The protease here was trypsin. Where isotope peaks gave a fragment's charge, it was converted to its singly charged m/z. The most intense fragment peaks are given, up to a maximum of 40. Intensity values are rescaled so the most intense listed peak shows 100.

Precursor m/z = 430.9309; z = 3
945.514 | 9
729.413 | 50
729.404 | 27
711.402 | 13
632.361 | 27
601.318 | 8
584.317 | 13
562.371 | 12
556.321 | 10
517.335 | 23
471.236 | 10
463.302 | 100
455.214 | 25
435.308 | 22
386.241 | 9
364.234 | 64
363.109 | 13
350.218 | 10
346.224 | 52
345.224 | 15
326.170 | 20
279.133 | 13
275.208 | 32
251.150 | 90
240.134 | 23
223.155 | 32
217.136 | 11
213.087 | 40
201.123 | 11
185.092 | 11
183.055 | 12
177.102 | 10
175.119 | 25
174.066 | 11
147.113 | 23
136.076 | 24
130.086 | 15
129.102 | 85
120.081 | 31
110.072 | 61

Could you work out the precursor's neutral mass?
First m/z − 1.00728, then × 3: 1289.771 Da.

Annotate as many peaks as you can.
| m/z | ion |
|---|---|
| 147.113 | y_1 +K |
| 275.208 | y_2 +K |
| 517.335 | y_4 +LE |
| 632.361 | y_5 +D |
| 729.413 | y_6 +P |
| 251.150 | b_2 +HL |
| 364.234 | b_3 +L |
| 463.302 | b_4 +V |
| 562.371 | b_5 +V |
| 129.102 | y_1-H2O |
| 130.086 | y_1-NH3 |
| 386.241 | y_3-H2O |
| 711.402 | y_6-H2O |
| 346.224 | b_3-H2O |
| 223.155 | a_2 |
| 435.308 | a_4 |
| 185.092 | int PD-CO |
| 213.087 | int PD |
| 326.170 | int PDL |
| 455.214 | int PDLE |
| 110.072 | immonium H |

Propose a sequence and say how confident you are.
#1 HLLVVPDLEKK - firm, 99%

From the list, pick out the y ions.
y1, y2, y4, y5 and y6.

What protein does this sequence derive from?
glutathione transferase (LOC118271777, A0A9R0EU97, Spodoptera frugiperda), residues 172 to 182 (shared; other genes: 1).

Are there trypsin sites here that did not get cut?
1 in total, after K10.